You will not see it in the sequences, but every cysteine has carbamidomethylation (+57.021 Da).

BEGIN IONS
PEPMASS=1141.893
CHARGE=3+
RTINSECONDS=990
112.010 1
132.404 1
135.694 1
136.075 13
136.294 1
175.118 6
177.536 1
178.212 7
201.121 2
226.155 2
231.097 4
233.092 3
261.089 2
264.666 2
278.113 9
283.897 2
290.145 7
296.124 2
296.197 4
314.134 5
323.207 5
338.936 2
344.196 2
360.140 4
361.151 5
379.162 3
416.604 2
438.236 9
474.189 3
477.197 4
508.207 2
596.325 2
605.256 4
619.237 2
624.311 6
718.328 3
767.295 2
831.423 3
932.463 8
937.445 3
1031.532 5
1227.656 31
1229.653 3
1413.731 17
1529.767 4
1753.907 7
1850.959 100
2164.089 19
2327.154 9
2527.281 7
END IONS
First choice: YNTEEFITVYPTDPPKDWPVVTLIAEDDR
Chance of being right: 0.99
Molecular formula: C157H231N35O51 | Share of listed intensity explained: 89%
Labelled peaks: 136.075 immonium Y; 175.118 y1; 201.121 internal TV; 226.155 internal PK; 231.097 internal TE; 261.089 b2-NH3; 278.113 b2; 290.145 y2; 296.124 internal PTD-H2O; 296.197 internal PVV; 314.134 internal PTD; 323.207 internal PPK; 360.140 internal TEE; 361.151 b3-H2O; 379.162 b3; 438.236 internal DPPK; 477.197 internal YPTD; 508.207 b4; 605.256 y5; 619.237 b5-H2O; 624.311 internal PPKDW; 718.328 y6; 767.295 b6-NH3; 831.423 y7; 932.463 y8; 1031.532 y9; 1227.656 y11; 1413.731 y12; 1753.907 y15; 1850.959 y16; 2164.089 y19; 2327.154 y20; 2527.281 y22

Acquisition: Recorded for this sample: material: cells. Proteins were cut into peptides with trypsin. Mass spectrometer: Orbitrap Fusion Lumos.